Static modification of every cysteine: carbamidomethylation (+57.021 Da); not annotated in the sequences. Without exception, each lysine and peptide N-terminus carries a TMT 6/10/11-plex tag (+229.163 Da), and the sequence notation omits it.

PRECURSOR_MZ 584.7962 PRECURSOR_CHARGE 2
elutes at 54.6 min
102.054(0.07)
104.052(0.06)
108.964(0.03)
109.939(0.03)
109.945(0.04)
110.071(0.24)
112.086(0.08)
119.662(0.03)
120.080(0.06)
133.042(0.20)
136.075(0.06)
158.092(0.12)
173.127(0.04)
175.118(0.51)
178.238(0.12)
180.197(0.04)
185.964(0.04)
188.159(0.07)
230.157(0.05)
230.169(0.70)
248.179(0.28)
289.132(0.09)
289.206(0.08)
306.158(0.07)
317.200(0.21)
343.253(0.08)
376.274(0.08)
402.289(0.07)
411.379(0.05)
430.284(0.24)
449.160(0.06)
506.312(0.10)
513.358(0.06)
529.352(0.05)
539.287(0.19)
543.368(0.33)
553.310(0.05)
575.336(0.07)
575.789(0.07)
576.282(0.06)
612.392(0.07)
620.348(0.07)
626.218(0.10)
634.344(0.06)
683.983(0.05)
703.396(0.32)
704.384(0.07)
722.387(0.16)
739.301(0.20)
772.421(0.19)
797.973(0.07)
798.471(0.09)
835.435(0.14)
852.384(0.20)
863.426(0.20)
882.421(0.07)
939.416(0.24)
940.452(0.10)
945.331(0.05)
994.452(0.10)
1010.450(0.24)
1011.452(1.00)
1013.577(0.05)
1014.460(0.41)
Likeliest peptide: SILCCMR
P(correct): 99%
Other candidates: none
Modified residues: only the fixed ones; Formula: C44[13C]4H86N13[15N]O13S3; Theoretical neutral mass: 1167.5765 Da; Error: +1.1 ppm; Bond coverage: 6 of 6; Protein's organism: Felis catus; Measured neutral mass: 1167.578 Da; Residues the ladder does not order: none
Peak identities:
imm M 104.052
imm R-NH3 112.086
imm C(cam) 133.042
y1-NH3 158.092
y1 175.118
cleaved tag 230.169
y2-NH3 289.132
a1 289.206
y2 306.158
b1 317.200
a2 402.289
b2 430.284
y3-NH3 449.160
b3 543.368
precursor-H2O(2+) 575.789
precursor-NH3(2+) 576.282
y4 626.218
b4 703.396
y5 739.301
a5 835.435
y6 852.384
b5 863.426

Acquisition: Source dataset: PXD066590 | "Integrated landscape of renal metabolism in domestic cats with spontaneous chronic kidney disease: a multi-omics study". The sample was prepared from Felis catus. The sample: material: kidney cortex. The proteins were cleaved with trypsin. MS used: Orbitrap Fusion Lumos.